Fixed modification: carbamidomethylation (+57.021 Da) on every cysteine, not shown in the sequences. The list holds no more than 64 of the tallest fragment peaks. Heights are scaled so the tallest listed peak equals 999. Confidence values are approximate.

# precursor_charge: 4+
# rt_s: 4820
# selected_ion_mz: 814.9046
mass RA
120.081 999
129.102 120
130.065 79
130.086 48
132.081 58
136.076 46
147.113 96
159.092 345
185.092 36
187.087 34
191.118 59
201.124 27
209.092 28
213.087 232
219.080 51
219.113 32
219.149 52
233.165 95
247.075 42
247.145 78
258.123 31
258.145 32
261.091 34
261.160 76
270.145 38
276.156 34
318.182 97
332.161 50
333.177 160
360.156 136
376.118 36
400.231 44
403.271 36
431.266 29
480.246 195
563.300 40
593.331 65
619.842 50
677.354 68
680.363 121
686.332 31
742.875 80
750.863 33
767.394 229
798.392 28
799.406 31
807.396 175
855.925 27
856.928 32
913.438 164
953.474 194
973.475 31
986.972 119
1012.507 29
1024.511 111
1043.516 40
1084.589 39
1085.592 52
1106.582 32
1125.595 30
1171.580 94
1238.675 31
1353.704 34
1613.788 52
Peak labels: y1 147.113 | y2 276.156 | y3 333.177 | y4 480.246 | y5 593.331 | y6 680.363 | y7 767.394 | y8 953.474 | y9 1024.511 | y10 1171.580 | b3 400.231 | b8 1012.507 | b9 1125.595 | b9^2 563.300 | b10 1238.675 | b10^2 619.842 | b11 1353.704 | b11^2 677.354 | b12^2 742.875 | b13 1613.788 | b13^2 807.396 | b14^2 855.925 | b15^2 913.438 | b16^2 986.972 | b17^2 1043.516 | y1-H2O 129.102 | y1-NH3 130.086 | y2-H2O 258.145 | b13-H2O^2 798.392 | internal PD-CO 185.092 | internal FA-CO 191.118 | internal SL 201.124 | internal PD 213.087 | internal DM-CO 219.080 | internal FA 219.113 | internal FI-CO 233.165 | internal DM 247.075 | internal AW 258.123 | internal ME 261.091 | internal FI 261.160 | internal LFG 318.182 | internal PDF 360.156 | internal DME 376.118 | immonium F 120.081 | immonium W 159.092
Leading candidate: DKRPEKEEIIDMEPDFIFAWSSLFGEK
How sure: almost certain
Alternatives: none found
Molecular formula: C149H222N34O46S
Explained intensity: 86%
Bonds covered: 20 of 26
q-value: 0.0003
Protein match: Iron compound ABC transporter, periplasmic iron compound-binding protein, putative (TDE_0758, Q73PN9)
Location: 113-139
Taxon: Treponema denticola
Order not fixed by the main ion series: D1-R3, P4-E8

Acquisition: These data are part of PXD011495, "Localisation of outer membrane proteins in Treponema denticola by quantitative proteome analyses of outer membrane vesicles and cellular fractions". Organism(s): Treponema denticola ATCC 35405. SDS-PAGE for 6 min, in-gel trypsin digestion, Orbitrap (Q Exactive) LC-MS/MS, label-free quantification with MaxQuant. Experimental condition: strain: ATCC 35405. Enzyme used for proteolysis: trypsin. Instrument = Q Exactive; fragmentation = HCD.